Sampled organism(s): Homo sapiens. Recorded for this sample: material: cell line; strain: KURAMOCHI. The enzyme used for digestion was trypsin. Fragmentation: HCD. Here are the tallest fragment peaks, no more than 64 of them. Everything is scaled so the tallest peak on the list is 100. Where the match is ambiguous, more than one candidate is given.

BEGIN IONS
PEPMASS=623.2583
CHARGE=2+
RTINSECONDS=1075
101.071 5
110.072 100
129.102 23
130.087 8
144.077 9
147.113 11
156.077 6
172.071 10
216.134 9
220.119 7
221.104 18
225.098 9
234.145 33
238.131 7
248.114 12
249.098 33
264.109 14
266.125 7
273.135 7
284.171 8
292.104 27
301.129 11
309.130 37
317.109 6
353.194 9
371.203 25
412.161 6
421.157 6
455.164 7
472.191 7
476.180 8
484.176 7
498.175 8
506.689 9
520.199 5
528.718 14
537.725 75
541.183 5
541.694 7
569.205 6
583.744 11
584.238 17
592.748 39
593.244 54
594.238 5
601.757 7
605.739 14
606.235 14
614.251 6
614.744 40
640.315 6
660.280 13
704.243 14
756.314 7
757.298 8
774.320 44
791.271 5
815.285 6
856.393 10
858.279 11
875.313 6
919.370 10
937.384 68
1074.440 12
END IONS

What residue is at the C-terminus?
Lysine (K)

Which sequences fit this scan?
[Carbamyl]-QHYNC[Carbamidomethyl]EHSK, near certain

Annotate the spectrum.
110.07  immonium H
537.73  y8(2+)
937.38  y7
774.32  y6
614.74  precursor-NH3(2+)
309.13  b2
234.15  y2
292.10  b2-NH3
371.20  y3
129.10  y1-H2O
528.72  y8-H2O(2+)
660.28  y5
1074.44  y8
147.11  y1
858.28  b6-NH3
301.13  HY internal
919.37  y7-H2O
172.07  b1
353.19  y3-H2O
216.13  y2-H2O
225.10  HS internal
506.69  b7(2+)
144.08  a1
757.30  y6-NH3
130.09  y1-NH3
498.18  b7-NH3(2+)
756.31  y6-H2O
273.14  HY-CO internal
541.69  b8-NH3(2+)
455.16  b3-NH3
472.19  b3
875.31  b6
614.25  precursor-H2O(2+)
569.21  b4-NH3
101.07  immonium Q
541.18  NC[Carbamidomethyl]EH internal